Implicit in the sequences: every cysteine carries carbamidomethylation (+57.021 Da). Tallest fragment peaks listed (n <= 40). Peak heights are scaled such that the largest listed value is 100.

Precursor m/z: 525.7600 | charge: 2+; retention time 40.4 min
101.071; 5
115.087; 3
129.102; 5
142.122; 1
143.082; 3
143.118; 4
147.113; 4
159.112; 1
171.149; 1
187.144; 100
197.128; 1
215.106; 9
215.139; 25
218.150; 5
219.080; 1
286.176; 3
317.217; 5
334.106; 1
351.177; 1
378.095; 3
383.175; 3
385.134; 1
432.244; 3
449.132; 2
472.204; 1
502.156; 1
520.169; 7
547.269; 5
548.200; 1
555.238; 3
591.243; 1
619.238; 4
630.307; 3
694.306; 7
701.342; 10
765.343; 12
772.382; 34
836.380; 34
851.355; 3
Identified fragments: 147.113: y1 | 218.150: y2 | 317.217: y3 | 432.244: y4 | 547.269: y5 | 694.306: y6 | 765.343: y7 | 383.175: y7^2+ | 836.380: y8 | 215.139: b2 | 286.176: b3 | 129.102: y1-H2O | 630.307: y6-CH4SO | 701.342: y7-CH4SO | 351.177: y7-CH4SO^2+ | 772.382: y8-CH4SO | 197.128: b2-H2O | 187.144: a2 | 115.087: internal-AA-CO | 143.082: internal-AA | 219.080: internal-AM(+15.99) | 334.106: internal-AM(+15.99)D | 378.095: internal-M(+15.99)DD | 449.132: internal-AM(+15.99)DD
Possible sequences:
- TLAAM(+15.99)DDVAK | 99%
Modified residues: oxidation on M5 | Elemental formula: C43H75N11O17S | Bonds covered: 8 of 9 | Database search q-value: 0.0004 | Neutral mass: 1049.505 Da

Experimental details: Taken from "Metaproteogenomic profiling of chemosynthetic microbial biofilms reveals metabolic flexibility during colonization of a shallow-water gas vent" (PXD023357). The sample: organism: microbial mat metagenome (Epsilon- and Gammaproteobacteria); material: filamentous microbial biofilm; setting: shallow-water marine gas vent, about 3 m depth; extract: total protein, Laemmli buffer and urea, in-gel trypsin digest; method: label-free nanoLC-MS/MS, C18, Q Exactive HF, data-dependent acquisition. Digestion was done with trypsin.